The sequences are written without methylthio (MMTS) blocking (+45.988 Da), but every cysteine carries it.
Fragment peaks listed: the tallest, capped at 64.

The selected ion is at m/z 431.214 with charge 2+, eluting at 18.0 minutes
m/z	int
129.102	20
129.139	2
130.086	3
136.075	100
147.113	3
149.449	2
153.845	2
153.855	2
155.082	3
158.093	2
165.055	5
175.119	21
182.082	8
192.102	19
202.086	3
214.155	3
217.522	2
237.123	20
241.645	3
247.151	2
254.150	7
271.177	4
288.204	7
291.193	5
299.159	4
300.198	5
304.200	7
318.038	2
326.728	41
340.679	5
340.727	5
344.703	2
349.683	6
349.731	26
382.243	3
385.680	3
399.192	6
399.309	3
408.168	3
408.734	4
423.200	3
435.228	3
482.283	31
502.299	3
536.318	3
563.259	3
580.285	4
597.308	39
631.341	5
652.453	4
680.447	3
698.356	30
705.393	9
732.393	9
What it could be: {"YTDGHLR": "75%", "YTDGHIR": "15%"}
Neutral mass: 860.413 Da
Matched peaks, taking the likeliest candidate: y1+ = 175.12, y2+ = 288.20, y4+ = 482.28, y4++ = 241.65, y5+ = 597.31, y5++ = 299.16, y6+ = 698.36, y6++ = 349.68, y1-NH3+ = 158.09, y2-NH3+ = 271.18, y5-NH3+ = 580.29, y6-H2O++ = 340.68, a2+ = 237.12, internal-DGHL = 423.20, Imm-Y = 136.08

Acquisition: The origin of the sample is Marchantia polymorpha. Digestion enzyme: trypsin. Fragmentation by HCD; spectra measured on Orbitrap Exploris 480.